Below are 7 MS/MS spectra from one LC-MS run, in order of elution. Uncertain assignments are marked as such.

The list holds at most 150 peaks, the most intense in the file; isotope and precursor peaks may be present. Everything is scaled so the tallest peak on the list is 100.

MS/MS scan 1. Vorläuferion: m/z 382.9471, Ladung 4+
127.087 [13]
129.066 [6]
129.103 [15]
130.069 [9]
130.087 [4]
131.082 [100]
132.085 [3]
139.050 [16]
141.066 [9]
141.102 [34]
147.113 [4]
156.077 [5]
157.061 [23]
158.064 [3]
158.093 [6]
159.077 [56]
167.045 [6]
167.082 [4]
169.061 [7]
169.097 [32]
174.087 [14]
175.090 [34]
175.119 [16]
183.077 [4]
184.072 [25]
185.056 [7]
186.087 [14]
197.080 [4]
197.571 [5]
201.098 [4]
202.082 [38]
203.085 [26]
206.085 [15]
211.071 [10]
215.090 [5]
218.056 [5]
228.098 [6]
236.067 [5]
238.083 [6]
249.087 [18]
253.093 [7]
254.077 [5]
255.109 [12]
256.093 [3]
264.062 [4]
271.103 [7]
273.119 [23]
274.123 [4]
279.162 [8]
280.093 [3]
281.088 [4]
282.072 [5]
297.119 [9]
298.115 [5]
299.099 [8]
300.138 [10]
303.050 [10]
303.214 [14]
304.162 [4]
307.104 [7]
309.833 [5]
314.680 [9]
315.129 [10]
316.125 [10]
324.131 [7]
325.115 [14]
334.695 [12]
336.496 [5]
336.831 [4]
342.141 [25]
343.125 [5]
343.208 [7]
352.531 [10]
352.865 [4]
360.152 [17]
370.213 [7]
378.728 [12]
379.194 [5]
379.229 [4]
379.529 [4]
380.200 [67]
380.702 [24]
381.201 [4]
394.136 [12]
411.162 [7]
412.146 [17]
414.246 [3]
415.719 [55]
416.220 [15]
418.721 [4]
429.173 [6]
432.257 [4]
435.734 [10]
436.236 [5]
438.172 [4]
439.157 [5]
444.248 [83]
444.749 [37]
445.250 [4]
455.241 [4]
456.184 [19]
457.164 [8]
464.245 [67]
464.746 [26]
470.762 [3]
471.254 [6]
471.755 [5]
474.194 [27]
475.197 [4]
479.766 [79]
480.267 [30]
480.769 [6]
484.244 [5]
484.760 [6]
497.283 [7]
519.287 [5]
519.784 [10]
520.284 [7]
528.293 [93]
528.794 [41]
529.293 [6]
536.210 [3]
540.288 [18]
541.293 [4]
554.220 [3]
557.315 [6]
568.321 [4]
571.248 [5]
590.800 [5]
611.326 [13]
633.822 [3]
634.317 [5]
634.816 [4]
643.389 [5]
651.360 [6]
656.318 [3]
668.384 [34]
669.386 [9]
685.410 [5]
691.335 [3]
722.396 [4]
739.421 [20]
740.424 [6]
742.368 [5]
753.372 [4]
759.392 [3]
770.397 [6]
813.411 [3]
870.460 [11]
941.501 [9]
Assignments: [(147.113, "y_1 +K"), (303.214, "y_2 +R"), (432.257, "y_3 +E"), (685.410, "y_5 +PR"), (343.208, "y_5 2+"), (378.728, "y_6 2+ +A"), (444.248, "y_7 2+ +M"), (479.766, "y_8 2+ +A"), (528.293, "y_9 2+ +P"), (352.531, "y_9 3+"), (159.077, "b_2 +SA"), (273.119, "b_3 +N"), (360.152, "b_4 +S"), (474.194, "b_5 +N"), (571.248, "b_6 +P"), (129.103, "y_1-H2O"), (130.087, "y_1-NH3"), (414.246, "y_3-H2O"), (668.384, "y_5-NH3"), (334.695, "y_5-NH3 2+"), (739.421, "y_6-NH3"), (370.213, "y_6-NH3 2+"), (870.460, "y_7-NH3"), (435.734, "y_7-NH3 2+"), (941.501, "y_8-NH3"), (470.762, "y_8-H2O 2+"), (471.254, "y_8-NH3 2+"), (519.287, "y_9-H2O 2+"), (519.784, "y_9-NH3 2+"), (141.066, "b_2-H2O"), (255.109, "b_3-H2O"), (256.093, "b_3-NH3"), (342.141, "b_4-H2O"), (343.125, "b_4-NH3"), (456.184, "b_5-H2O"), (457.164, "b_5-NH3"), (554.220, "b_6-NH3"), (131.082, "a_2"), (141.102, "internal PA-CO"), (158.093, "internal AN-CO"), (169.097, "internal PA"), (174.087, "internal NS-CO"), (175.090, "internal AM-CO"), (184.072, "internal NS-H2O"), (186.087, "internal AN"), (202.082, "internal NS"), (203.085, "internal AM"), (274.123, "internal AMA"), (298.115, "internal NSN-H2O"), (300.138, "internal PAM"), (316.125, "internal NSN"), (132.085, "a_2 M+1"), (352.865, "y_9 3+ M+1"), (379.229, "y_6 2+ M+1"), (436.236, "y_7-NH3 2+ M+1"), (444.749, "y_7 2+ M+1"), (445.250, "y_7 2+ M+2"), (471.755, "y_8-NH3 2+ M+1"), (475.197, "b_5 M+1"), (480.267, "y_8 2+ M+1"), (480.769, "y_8 2+ M+2"), (520.284, "y_9-NH3 2+ M+1"), (528.794, "y_9 2+ M+1"), (529.293, "y_9 2+ M+2"), (669.386, "y_5-NH3 M+1"), (740.424, "y_6-NH3 M+1")]
Peptide: SANSNPAMAPRERK
Estimated probability: 99%
Explained intensity: 60%; Backbone bonds with an ion: 11 of 13; Protein's organism: Homo sapiens; Residues the ladder does not order: S1-A2, P10-R11

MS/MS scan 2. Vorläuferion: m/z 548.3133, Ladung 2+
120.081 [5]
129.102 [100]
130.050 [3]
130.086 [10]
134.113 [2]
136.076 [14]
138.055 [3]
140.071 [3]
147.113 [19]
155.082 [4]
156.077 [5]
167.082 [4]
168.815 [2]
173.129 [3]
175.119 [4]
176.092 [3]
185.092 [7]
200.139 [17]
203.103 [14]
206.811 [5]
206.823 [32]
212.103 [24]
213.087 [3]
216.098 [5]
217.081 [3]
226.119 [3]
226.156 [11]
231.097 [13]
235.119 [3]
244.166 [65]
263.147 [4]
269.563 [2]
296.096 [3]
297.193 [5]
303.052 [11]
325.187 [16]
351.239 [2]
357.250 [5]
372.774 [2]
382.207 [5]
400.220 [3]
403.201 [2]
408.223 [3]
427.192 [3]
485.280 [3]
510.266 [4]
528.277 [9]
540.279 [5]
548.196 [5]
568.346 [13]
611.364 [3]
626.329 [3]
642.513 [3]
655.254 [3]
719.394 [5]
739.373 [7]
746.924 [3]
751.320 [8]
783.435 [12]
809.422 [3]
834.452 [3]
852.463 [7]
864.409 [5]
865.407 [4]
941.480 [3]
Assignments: [(147.113, "y_1 +K"), (244.166, "y_2 +P"), (357.250, "y_3 +I"), (568.346, "y_5 +PN"), (783.435, "y_7 +SQ"), (185.092, "b_2 +(+42.01)-AA"), (400.220, "b_4 +KS"), (528.277, "b_5 +Q"), (739.373, "b_7 +PN"), (852.463, "b_8 +I"), (129.102, "y_1-H2O"), (130.086, "y_1-NH3"), (226.156, "y_2-H2O"), (167.082, "b_2-H2O"), (382.207, "b_4-H2O"), (510.266, "b_5-H2O"), (834.452, "b_8-H2O"), (325.187, "internal PNI"), (427.192, "internal SQPN")]
Peptide: (+42.01)-AAKSQPNIPK
Estimated probability: 99%
Explained intensity: 54%; Backbone bonds with an ion: 7 of 9; Protein's organism: Homo sapiens; Residues the ladder does not order: A1-A2, P6-N7

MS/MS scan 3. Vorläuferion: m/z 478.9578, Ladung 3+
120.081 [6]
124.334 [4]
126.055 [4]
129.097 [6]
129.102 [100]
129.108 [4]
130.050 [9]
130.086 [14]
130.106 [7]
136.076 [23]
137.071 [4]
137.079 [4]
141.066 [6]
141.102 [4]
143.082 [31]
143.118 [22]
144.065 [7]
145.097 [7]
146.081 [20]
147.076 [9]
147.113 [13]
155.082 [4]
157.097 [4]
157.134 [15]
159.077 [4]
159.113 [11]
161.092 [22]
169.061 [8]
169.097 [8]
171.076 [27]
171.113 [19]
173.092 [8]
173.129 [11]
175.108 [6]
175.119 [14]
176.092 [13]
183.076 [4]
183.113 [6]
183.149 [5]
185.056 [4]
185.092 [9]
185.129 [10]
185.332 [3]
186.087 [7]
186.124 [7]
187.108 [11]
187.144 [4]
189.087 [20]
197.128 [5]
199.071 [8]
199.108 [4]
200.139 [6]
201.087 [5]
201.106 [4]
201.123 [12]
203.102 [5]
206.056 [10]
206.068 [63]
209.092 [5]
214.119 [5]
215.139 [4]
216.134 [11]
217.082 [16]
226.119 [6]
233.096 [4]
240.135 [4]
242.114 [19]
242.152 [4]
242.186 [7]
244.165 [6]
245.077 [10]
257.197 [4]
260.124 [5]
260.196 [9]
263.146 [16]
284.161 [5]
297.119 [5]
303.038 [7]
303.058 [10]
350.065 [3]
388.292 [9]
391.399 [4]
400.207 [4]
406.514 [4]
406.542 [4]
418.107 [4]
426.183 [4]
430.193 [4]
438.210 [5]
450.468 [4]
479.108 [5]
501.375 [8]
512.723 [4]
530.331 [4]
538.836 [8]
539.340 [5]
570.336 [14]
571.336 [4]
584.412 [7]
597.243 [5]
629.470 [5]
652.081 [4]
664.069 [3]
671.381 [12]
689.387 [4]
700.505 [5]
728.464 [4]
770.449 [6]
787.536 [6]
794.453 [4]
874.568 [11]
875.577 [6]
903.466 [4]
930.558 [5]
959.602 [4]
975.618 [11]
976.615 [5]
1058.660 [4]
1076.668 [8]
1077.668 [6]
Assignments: [(147.113, "y_1 +K"), (260.196, "y_2 +L"), (388.292, "y_3 +K"), (501.375, "y_4 +I"), (629.470, "y_5 +K"), (700.505, "y_6 +A"), (787.536, "y_7 +S"), (874.568, "y_8 +S"), (975.618, "y_9 +T"), (1076.668, "y_10 +T"), (538.836, "y_10 2+"), (189.087, "b_2 +ST"), (260.124, "b_3 +A"), (129.102, "y_1-H2O"), (130.086, "y_1-NH3"), (242.186, "y_2-H2O"), (1058.660, "y_10-H2O"), (171.076, "b_2-H2O"), (242.114, "b_3-H2O"), (161.092, "a_2"), (539.340, "y_10 2+ M+1"), (875.577, "y_8 M+1"), (976.615, "y_9 M+1"), (1077.668, "y_10 M+1")]
Peptide: STAVTTSSAKIKLK
Estimated probability: 99%
Explained intensity: 31%; Backbone bonds with an ion: 12 of 13; Protein's organism: Homo sapiens; Residues the ladder does not order: S1-T2

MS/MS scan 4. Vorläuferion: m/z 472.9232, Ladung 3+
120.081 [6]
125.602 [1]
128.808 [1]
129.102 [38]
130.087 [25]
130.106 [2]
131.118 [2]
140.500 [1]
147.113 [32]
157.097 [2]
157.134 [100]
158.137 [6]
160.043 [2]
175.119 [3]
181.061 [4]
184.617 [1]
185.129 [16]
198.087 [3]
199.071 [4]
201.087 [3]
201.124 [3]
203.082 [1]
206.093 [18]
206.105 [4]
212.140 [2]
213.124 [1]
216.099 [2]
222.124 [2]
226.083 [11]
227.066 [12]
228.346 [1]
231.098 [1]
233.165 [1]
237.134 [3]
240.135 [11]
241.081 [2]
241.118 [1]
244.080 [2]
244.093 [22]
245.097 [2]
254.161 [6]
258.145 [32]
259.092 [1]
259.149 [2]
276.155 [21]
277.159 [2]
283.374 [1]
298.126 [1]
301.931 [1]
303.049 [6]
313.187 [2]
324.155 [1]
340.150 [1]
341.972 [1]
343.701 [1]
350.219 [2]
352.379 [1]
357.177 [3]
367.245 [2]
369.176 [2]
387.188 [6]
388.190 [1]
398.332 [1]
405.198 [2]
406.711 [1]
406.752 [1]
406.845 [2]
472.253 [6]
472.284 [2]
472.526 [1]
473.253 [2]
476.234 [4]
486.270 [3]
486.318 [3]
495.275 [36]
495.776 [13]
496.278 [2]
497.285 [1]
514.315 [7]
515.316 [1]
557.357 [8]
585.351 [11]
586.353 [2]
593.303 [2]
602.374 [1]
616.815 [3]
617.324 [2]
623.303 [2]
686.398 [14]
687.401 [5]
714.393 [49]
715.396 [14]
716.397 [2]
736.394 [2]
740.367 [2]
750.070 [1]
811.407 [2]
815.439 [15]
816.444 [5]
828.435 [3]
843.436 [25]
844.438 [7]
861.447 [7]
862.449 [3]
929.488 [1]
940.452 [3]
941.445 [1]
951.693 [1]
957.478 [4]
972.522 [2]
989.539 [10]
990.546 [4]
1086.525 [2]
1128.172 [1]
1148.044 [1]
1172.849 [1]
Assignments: [(147.113, "y_1 +K"), (276.155, "y_2 +E"), (405.198, "y_3 +E"), (476.234, "y_4 +A"), (623.303, "y_5 +F"), (736.394, "y_6 +L"), (989.539, "y_8 +PR"), (495.275, "y_8 2+"), (616.815, "y_10 2+ +QD"), (185.129, "b_2 +AI"), (313.187, "b_3 +Q"), (129.102, "y_1-H2O"), (130.087, "y_1-NH3"), (258.145, "y_2-H2O"), (387.188, "y_3-H2O"), (972.522, "y_8-NH3"), (486.270, "y_8-H2O 2+"), (157.134, "a_2"), (201.087, "internal AE"), (216.099, "internal QD-CO"), (231.098, "internal EE-CO"), (241.081, "internal EE-H2O"), (244.093, "internal QD"), (254.161, "internal PR"), (259.092, "internal EE"), (357.177, "internal IQD"), (367.245, "internal PRL"), (514.315, "internal PRLF"), (585.351, "internal PRLFA"), (714.393, "internal PRLFAE"), (120.081, "imm. F"), (130.106, "y_1-H2O M+1"), (158.137, "a_2 M+1"), (245.097, "internal QD M+1"), (259.149, "y_2-H2O M+1"), (277.159, "y_2 M+1"), (388.190, "y_3-H2O M+1"), (495.776, "y_8 2+ M+1"), (496.278, "y_8 2+ M+2"), (515.316, "internal PRLF M+1"), (586.353, "internal PRLFA M+1"), (715.396, "internal PRLFAE M+1"), (716.397, "internal PRLFAE M+2"), (990.546, "y_8 M+1")]
Peptide: AIQDPRLFAEEK
Estimated probability: 99%
Explained intensity: 66%; Backbone bonds with an ion: 9 of 11; Protein's organism: Homo sapiens; Residues the ladder does not order: A1-I2, P5-R6

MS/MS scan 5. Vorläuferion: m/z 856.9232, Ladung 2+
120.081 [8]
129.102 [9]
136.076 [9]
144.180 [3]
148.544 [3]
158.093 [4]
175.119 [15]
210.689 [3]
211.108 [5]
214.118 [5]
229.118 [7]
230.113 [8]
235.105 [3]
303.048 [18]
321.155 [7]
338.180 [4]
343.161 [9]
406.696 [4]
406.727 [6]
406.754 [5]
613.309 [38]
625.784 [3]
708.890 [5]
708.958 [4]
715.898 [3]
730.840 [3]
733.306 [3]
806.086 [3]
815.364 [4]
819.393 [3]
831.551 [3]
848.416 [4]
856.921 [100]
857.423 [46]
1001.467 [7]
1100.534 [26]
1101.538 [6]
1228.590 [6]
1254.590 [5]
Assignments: [(175.119, "y_1 +R"), (338.180, "y_2 +Y"), (613.309, "y_4 +QF"), (815.364, "y_6 +SD"), (1001.467, "y_8 +SV"), (229.118, "b_2 +(+42.01)-SV"), (343.161, "b_3 +N"), (1100.534, "b_10"), (1228.590, "b_11 +Q"), (158.093, "y_1-NH3"), (321.155, "y_2-NH3"), (1254.590, "y_10-NH3"), (211.108, "b_2-H2O"), (856.921, "precursor 2+"), (214.118, "internal VN"), (120.081, "imm. F"), (136.076, "imm. Y"), (857.423, "precursor 2+ M+1"), (1101.538, "b_10 M+1")]
Peptide: (+42.01)-SVNVNRSVSDQFYR
Estimated probability: 98%
Explained intensity: 76%; Backbone bonds with an ion: 8 of 13; Protein's organism: Homo sapiens; Residues the ladder does not order: S1-V2, V4-R6, S7-V8, S9-D10

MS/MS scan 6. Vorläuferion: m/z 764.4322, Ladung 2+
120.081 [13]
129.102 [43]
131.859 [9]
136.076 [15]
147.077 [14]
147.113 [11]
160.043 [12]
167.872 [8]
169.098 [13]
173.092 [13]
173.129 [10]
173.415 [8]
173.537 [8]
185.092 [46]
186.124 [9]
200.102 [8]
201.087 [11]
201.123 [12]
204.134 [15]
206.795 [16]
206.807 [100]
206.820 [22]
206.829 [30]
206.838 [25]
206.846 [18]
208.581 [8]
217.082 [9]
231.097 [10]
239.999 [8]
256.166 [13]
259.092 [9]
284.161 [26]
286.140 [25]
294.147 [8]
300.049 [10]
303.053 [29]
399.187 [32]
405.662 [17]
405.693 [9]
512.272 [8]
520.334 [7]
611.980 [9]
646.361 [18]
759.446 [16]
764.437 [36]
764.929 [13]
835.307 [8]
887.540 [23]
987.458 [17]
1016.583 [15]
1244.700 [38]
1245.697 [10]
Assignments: [(147.113, "y_1 +K"), (204.134, "y_2 +G"), (646.361, "y_7"), (759.446, "y_8 +L"), (887.540, "y_9 +K"), (1016.583, "y_10 +E"), (1244.700, "y_12 +DL"), (185.092, "b_2 +(+42.01)-AA"), (284.161, "b_3 +V"), (399.187, "b_4 +D"), (512.272, "b_5 +L"), (129.102, "y_1-H2O"), (186.124, "y_2-H2O"), (256.166, "a_3"), (286.140, "internal AVD"), (1245.697, "y_12 M+1")]
Peptide: (+42.01)-AAVDLEKLRASGAGK
Estimated probability: 99%
Explained intensity: 38%; Backbone bonds with an ion: 9 of 14; Protein's organism: Homo sapiens; Residues the ladder does not order: A1-A2, R9-A13

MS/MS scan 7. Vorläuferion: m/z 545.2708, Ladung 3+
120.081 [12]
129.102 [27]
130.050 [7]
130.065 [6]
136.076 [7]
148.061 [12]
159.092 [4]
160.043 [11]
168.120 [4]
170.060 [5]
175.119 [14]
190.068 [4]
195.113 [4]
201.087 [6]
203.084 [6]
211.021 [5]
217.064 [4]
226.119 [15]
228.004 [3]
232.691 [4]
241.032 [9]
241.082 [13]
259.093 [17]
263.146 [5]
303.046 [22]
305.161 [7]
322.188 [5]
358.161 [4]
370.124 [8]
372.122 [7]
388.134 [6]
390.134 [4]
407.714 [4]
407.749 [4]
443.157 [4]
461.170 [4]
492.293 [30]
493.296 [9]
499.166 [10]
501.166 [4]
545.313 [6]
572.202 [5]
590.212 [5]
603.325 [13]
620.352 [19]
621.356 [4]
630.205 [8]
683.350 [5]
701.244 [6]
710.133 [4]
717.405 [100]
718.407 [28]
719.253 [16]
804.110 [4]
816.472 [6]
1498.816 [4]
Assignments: none made
Peptide: none found

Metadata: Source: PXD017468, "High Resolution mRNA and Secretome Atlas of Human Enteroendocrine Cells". The sample was obtained from Homo sapiens. Digestion: trypsin. Instrument: Q Exactive HF, HCD.